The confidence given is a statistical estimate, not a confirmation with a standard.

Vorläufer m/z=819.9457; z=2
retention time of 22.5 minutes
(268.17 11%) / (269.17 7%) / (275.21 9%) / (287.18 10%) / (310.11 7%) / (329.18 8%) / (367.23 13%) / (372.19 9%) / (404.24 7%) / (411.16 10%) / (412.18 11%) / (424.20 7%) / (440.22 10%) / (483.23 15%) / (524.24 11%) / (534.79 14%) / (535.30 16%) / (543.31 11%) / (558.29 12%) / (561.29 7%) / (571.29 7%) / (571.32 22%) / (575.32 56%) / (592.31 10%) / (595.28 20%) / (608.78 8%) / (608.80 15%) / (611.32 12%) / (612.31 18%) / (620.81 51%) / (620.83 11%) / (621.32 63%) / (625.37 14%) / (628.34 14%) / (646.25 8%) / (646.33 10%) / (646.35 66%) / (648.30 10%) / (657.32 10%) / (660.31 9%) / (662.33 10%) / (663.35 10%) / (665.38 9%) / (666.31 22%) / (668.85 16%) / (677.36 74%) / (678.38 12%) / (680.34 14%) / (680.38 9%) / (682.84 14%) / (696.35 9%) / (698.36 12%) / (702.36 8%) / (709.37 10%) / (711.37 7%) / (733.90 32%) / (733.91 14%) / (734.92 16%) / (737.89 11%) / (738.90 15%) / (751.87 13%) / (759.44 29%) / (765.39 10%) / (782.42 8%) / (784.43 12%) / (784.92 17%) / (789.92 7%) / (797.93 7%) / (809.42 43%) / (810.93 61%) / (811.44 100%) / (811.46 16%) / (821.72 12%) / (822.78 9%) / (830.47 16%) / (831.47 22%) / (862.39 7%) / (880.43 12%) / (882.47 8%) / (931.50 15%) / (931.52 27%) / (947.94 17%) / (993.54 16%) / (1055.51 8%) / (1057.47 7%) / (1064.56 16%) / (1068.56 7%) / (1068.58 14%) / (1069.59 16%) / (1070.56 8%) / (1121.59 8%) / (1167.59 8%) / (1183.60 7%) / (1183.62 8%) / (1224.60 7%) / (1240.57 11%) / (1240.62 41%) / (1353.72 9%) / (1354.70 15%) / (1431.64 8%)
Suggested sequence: ATILGDHTALAGENKK
Assignment confidence: 99%
Molecular formula: C70H119N21O24
Calculated mass: 1637.8737 Da
Matched intensity: 57%
Bond coverage: 13 of 15
Measured neutral mass: 1637.877 Da
Order taken from the database: E13-N14
Annotation: {"811.44": "p-NH3++", "677.36": "y13++", "646.35": "y6", "621.32": "y12++ isotope", "810.93": "p-H2O++", "575.32": "y5", "620.81": "y12++", "809.42": "b8", "1240.62": "y12", "733.90": "y14++", "759.44": "y7", "931.52": "y9", "571.32": "b6", "612.31": "y12-NH3++", "668.85": "y13-NH3++", "830.47": "y8", "1069.59": "y10 isotope", "993.54": "b10", "1064.56": "b11", "534.79": "y10++", "682.84": "b14++", "628.34": "y6-H2O", "1068.58": "y10", "784.43": "y15++", "558.29": "y5-NH3", "737.89": "b15-H2O++", "543.31": "a6", "268.17": "b3-H2O", "411.16": "internal GDHT", "592.31": "y11++", "372.19": "internal ENK", "275.21": "y2", "1353.72": "y13", "1121.59": "b12", "1183.60": "y11"}

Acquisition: Source species: Adineta vaga. Conditions of this sample: material: whole animal soluble protein extract. Protein cleavage by trypsin. Source instrument: timsTOF Pro.